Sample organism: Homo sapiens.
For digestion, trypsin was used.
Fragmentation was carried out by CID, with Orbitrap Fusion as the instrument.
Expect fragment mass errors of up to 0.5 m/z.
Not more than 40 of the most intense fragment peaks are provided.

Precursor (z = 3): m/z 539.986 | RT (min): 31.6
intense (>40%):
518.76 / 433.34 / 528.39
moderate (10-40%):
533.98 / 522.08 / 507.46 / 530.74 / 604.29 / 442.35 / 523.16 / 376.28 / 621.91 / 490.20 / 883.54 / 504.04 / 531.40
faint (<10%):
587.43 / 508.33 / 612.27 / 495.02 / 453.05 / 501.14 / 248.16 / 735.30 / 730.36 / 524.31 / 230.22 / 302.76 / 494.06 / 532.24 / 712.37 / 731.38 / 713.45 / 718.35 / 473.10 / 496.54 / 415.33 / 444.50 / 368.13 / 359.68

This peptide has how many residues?
The peptide is 10 residues long.

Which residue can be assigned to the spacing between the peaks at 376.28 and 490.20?
The interval measures 113.92 and matches asparagine (N), residue mass 114.04.

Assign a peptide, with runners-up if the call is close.
(+229.16)-LTPATK(+42.01)MNNK(+229.16)
Assignment confidence: 99%

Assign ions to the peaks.
368.13 -> y4 2+ | 376.28 -> y1 | 433.34 -> b6-H2O 2+ | 442.35 -> b6 2+ | 453.05 -> y5 2+ | 490.20 -> y2 | 504.04 -> y6 2+ | 530.74 -> y7-NH3 2+ or y7-H2O 2+ | 533.98 -> precursor-H2O 3+ | 604.29 -> y3 | 612.27 -> b4 | 621.91 -> b9 2+ | 718.35 -> y4-NH3 | 735.30 -> y4 | 883.54 -> b6